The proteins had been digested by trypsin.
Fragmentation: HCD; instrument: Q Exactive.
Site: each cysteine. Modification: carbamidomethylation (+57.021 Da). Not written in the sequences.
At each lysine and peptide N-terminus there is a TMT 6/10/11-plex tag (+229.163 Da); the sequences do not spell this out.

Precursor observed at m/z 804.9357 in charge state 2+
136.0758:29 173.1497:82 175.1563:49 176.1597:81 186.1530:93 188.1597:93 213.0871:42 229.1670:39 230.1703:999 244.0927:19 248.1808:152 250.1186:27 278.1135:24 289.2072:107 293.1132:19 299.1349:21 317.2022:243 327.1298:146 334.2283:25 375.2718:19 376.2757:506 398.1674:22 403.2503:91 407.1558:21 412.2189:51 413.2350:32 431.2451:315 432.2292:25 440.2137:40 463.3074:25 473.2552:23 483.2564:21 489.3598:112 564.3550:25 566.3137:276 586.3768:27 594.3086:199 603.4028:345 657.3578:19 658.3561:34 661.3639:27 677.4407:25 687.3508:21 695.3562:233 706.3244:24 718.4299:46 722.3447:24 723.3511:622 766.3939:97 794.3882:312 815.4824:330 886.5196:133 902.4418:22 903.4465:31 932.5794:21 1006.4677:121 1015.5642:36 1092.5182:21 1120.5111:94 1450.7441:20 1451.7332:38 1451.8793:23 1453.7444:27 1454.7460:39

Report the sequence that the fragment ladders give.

A neutral mass of 1607.857 Da follows from the precursor at m/z 804.9357 with charge 2+.

y series, C-terminal residue first, counted from water plus a proton (19.018):
y1 376.2757: +357.2579 = K(+229.16)
y2 489.3598: +113.0841 = L/I
y3 603.4028: +114.0430 = N
y4 718.4299: +115.0271 = D
y5 815.4824: +97.0525 = P
y6 886.5196: +71.0372 = A
y7 1015.5642: +129.0446 = E
Interval from the last y ion to the full peptide (MH+): 593.30 = residues left unassigned

b-ion series, N-terminus onward, starting at 1.007 (a proton):
b1 317.2022: +316.1949 = S with the terminal +229.16
b2 431.2451: +114.0429 = N
b3 594.3086: +163.0635 = Y
b4 723.3511: +129.0425 = E
b5 794.3882: +71.0371 = A
b7 1006.4677: +212.0795 = a gap consistent with D + P
b8 1120.5111: +114.0434 = N
Last b -> MH+ - H2O (whole peptide): 470.34 = a gap consistent with K(+229.16) + L/I

Record: peptide SNYEAPDNIK, matched; mass 1607.856 Da, calculated. The mass differences alone cannot distinguish L from I.

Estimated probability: 0.99
Assignments: 230.1703 cleaved tag, 723.3511 b4, 376.2757 y1, 603.4028 y3, 815.4824 y5, 431.2451 b2, 794.3882 b5, 566.3137 a3, 317.2022 b1, 695.3562 a4, 594.3086 b3, 327.1298 int. PDN, 886.5196 y6, 1006.4677 b7, 489.3598 y2, 289.2072 a1, 766.3939 a5, 1120.5111 b8, 403.2503 a2, 718.4299 y4, 213.0871 int. PD, 440.2137 int. PDNI, 1015.5642 y7, 413.2350 b2-H2O, 136.0758 immonium Y, 586.3768 y3-NH3, 250.1186 int. NY-CO, 278.1135 int. NY, 706.3244 b4-NH3, 398.1674 int. APDN, 407.1558 int. NYE, 1092.5182 a8, 293.1132 int. YE